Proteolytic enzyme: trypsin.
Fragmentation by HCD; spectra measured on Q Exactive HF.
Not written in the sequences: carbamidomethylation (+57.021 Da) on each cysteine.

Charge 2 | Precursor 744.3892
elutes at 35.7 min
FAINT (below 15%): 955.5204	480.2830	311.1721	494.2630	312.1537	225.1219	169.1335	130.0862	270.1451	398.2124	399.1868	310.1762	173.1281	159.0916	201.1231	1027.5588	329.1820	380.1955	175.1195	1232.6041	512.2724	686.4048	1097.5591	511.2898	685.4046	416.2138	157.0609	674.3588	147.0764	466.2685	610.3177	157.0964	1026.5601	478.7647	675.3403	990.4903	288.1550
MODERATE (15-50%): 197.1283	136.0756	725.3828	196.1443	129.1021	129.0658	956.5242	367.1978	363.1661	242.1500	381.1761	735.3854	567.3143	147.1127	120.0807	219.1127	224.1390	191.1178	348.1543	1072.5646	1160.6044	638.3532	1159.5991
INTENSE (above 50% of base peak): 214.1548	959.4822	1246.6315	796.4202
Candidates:
#1 QISSLYASASLGYK (possible)
#2 QISSLYASASIGYK (possible)
Fragment annotation, assuming the first: 129.1021 = y1-H2O, 130.0862 = y1-NH3, 136.0756 = Imm-Y, 147.1127 = y1, 173.1281 = int IS-CO, 201.1231 = int IS, 214.1548 = a2, 224.1390 = b2-H2O, 225.1219 = b2-NH3, 242.1500 = b2, 270.1451 = int ISS-H2O, 288.1550 = int ISS, 310.1762 = y2, 311.1721 = b3-H2O, 312.1537 = b3-NH3, 329.1820 = b3, 367.1978 = y3, 399.1868 = b4-NH3, 416.2138 = b4, 480.2830 = y4, 511.2898 = b5-H2O, 512.2724 = b5-NH3, 567.3143 = y5, 638.3532 = y6, 675.3403 = b6-NH3, 725.3828 = y7, 735.3854 = parent-H2O 2+, 796.4202 = y8, 959.4822 = y9, 990.4903 = b10-H2O, 1072.5646 = y10, 1159.5991 = y11, 1160.6044 = b12-H2O, 1246.6315 = y12